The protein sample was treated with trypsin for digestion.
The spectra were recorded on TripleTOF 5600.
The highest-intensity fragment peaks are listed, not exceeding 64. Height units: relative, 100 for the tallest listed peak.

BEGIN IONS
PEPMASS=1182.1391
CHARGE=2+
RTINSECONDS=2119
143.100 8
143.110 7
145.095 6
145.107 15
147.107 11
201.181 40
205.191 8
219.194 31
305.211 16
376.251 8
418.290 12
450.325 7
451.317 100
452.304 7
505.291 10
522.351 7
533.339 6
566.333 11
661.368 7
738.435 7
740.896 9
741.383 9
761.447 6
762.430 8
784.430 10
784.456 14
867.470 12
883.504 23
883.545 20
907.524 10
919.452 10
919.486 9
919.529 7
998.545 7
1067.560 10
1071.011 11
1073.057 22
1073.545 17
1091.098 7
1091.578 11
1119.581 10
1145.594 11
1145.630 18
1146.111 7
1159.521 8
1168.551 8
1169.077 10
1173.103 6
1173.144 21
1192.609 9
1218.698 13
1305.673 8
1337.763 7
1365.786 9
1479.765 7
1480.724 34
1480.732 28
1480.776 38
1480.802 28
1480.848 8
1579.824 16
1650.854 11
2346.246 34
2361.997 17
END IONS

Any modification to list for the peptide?
Yes, the peptide carries an iTRAQ 8-plex tag on the N-terminus and an iTRAQ 8-plex tag on K15.

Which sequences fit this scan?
{"[iTRAQ8plex]-AEREESLVFDVAFDK[iTRAQ8plex]": "secure, 99%"}

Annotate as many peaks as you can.
whole tag	305.211
b1	376.251
y1	451.317
b2	505.291
b10²⁺	740.896
y4	784.456
y5	883.504
b5	919.486
y6	998.545
b7	1119.581
y7	1145.630
precursor-H2O²⁺	1173.144
b10	1480.776
b11	1579.824
b12	1650.854

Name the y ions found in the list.
y1, y4, y5, y6 and y7.

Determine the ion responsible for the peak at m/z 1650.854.
The annotation at m/z 1650.854 is b12, which stands for the first 12 residues (AEREESLVFDVA), charge 1+.

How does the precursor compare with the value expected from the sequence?
Referenced to the computed m/z of 1182.1388, the error is +0.3 ppm.